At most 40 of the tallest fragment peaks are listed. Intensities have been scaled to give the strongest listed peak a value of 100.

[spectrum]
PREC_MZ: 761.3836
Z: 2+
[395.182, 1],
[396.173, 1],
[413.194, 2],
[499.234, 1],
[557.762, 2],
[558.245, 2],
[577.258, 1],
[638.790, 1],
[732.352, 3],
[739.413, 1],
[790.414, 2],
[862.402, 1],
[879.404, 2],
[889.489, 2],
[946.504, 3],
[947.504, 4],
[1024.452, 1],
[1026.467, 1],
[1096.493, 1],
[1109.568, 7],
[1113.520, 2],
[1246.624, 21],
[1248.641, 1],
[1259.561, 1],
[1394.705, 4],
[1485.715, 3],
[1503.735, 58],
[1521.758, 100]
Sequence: QFHYGVFYAYVK - 99%
Calculated mass: 1520.7452 Da
Precursor mass error: +4.9 ppm
Share of listed intensity explained: 66%
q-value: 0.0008
Protein: V-type proton ATPase subunit d 2 (Atp6v0d2, Q80SY3)
Neutral mass: 1520.753 Da
Peaks accounted for: {"prec": 1521.758, "y10": 1246.624, "y9": 1109.568, "y8": 946.504, "b6": 732.352, "y7": 889.489, "y6": 790.414, "b7": 879.404, "b9": 1113.520, "b4-H2O": 558.245, "b3": 413.194, "b7-NH3": 862.402, "b8-H2O": 1024.452, "b3-H2O": 395.182, "b3-NH3": 396.173, "b10-NH3": 1259.561, "b9-NH3": 1096.493, "b10++": 638.790}

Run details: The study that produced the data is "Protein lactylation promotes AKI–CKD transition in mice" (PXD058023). Organism of origin: Mus musculus. Sample conditions: material: kidney. Digestion was done with trypsin. The experiment used timsTOF Pro as its mass spectrometer. Fragment m/z values are singly charged equivalents where a charge could be assigned, and as recorded otherwise.